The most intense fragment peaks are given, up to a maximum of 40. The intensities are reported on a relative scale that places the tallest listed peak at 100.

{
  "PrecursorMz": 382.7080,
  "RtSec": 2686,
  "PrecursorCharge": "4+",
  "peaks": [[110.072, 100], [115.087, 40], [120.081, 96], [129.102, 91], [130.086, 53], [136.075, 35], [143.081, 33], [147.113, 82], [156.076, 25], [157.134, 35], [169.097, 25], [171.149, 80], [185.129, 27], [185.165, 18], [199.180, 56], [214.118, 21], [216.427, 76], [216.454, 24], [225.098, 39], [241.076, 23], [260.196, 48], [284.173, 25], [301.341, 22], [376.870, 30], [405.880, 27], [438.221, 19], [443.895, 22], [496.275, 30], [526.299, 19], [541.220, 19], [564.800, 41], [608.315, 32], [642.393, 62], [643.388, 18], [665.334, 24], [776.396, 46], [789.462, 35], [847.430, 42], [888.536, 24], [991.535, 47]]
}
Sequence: VVNSHCVFPRELK 0.99
Formula: C68H110N20O18S
Calculated monoisotopic mass: 1526.8028 Da
Explained intensity: 62%
Source protein: Ras/Rap GTPase-activating protein SynGAP (Syngap1, F6SEU4)
Species: Mus musculus
Neutral mass: 1526.803 Da
Stretches of unproven order: P9-E11
Fragment annotation: 147.113 = y(1) | 260.196 = y(2) | 642.393 = y(5) | 789.462 = y(6) | 888.536 = y(7) | 991.535 = y(8) | 496.275 = y(8)++ | 564.800 = y(9)++ | 376.870 = y(9)+++ | 608.315 = y(10)++ | 405.880 = y(10)+++ | 665.334 = y(11)++ | 443.895 = y(11)+++ | 129.102 = y(1)-H2O | 130.086 = y(1)-NH3 | 171.149 = a(2) | 214.118 = int VN | 225.098 = int SH | 241.076 = int HC | 110.072 = immonium H | 120.081 = immonium F

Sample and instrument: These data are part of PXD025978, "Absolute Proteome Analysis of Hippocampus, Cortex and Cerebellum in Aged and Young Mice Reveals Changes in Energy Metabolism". This one is from Mus musculus. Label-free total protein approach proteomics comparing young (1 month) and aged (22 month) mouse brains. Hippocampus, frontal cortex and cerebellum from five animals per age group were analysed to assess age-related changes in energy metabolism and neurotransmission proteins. Sample conditions: strain: C57BL/10J; extract: SDS lysate, MED FASP LysC and trypsin digest. The digest was prepared with trypsin. Spectra were recorded on Q Exactive HF using HCD fragmentation.